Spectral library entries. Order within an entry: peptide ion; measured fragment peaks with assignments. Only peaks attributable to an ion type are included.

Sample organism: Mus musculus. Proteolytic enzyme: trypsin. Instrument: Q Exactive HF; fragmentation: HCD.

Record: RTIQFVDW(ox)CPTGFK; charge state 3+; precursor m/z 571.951
101.071 14 Q immonium
120.081 96 F immonium
129.102 12 y1-H2O
130.086 10 y1-NH3
147.113 16 y1
250.152 14 b4 2+
258.153 8 b2
290.112 7 DW(ox)-CO internal
318.108 13 DW(ox) internal
351.202 14 y3
371.240 20 b3
375.203 7 QFV internal
471.303 8 a4
499.299 87 b4
549.303 61 y5
618.372 46 a5
646.366 100 b5
652.309 36 y6
745.432 12 b6
854.386 20 y7
969.410 48 y8
1068.481 8 y9
Confidence: strong, 90%

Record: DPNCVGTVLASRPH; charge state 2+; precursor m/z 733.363
110.072 20 H immonium
175.090 9 CV-CO internal
185.092 11 a2
185.165 18 VL-CO internal
203.084 8 CV internal
212.102 11 PN internal
213.086 12 b2
213.160 6 VL internal
218.059 8 NC internal
235.118 7 y2-H2O
253.130 11 y2
315.112 12 PNC internal
327.131 13 b3
402.142 7 a4
414.180 7 PNCV internal
430.137 34 b4
496.261 16 y4
501.211 10 a5
529.209 17 b5
567.300 25 y5
586.228 7 b6
669.258 6 b7-H2O
680.383 46 y6
724.358 10 parent-H2O 2+
768.333 6 b8-H2O
779.455 24 y7
880.497 20 y8
919.503 5 y9-H2O
937.521 100 y9
1036.587 26 y10
1139.596 15 y11
1253.627 17 y12
Confidence: very strong, 99%

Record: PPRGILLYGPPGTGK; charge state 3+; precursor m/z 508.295
127.087 16 GP-CO internal
129.102 32 y1-H2O
130.086 24 y1-NH3
136.076 100 Y immonium
147.113 33 y1
155.081 15 GP internal
187.107 71 y2-NH3
204.135 8 y2
261.162 6 b5 2+
278.658 23 y6 2+
317.705 23 b6 2+
374.248 10 b7 2+
441.243 7 y5-H2O
459.256 39 y5
521.323 14 b5
537.348 6 PRGIL internal
538.295 12 y6-H2O
556.308 60 y6
595.316 8 y7-H2O
606.407 9 a6
613.330 56 y7
634.403 55 b6
713.412 7 y14 2+
719.495 19 a7
747.486 44 b7
776.392 29 y8
967.567 8 b9
Confidence: very strong, 99%

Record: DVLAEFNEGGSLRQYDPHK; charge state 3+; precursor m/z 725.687
101.071 9 Q immonium
102.056 9 E immonium
110.072 16 H immonium
120.081 22 F immonium
129.102 18 y1-H2O
130.086 9 y1-NH3
136.076 14 Y immonium
147.113 25 y1
157.134 9 LA-CO internal
185.128 16 LA internal
187.108 85 a2
201.087 8 AE internal
201.123 5 SL internal
215.103 72 b2
235.119 36 PH internal
266.162 8 y2-H2O
284.171 11 y2
328.186 34 b3
363.214 16 y3-H2O
381.224 100 y3
399.224 6 b4
629.320 8 y11 2+
693.841 5 y12 2+
750.861 13 y13 2+
824.397 24 y14 2+
879.921 6 y15-H2O 2+
880.414 8 y15-H2O 2+ iso1
888.916 24 y15 2+
915.435 5 y16-H2O 2+
924.434 32 y16 2+
972.471 6 y17-NH3 2+
980.987 23 y17 2+
1006.468 5 b18-NH3 2+
1257.641 5 y11
Confidence: very strong, 99%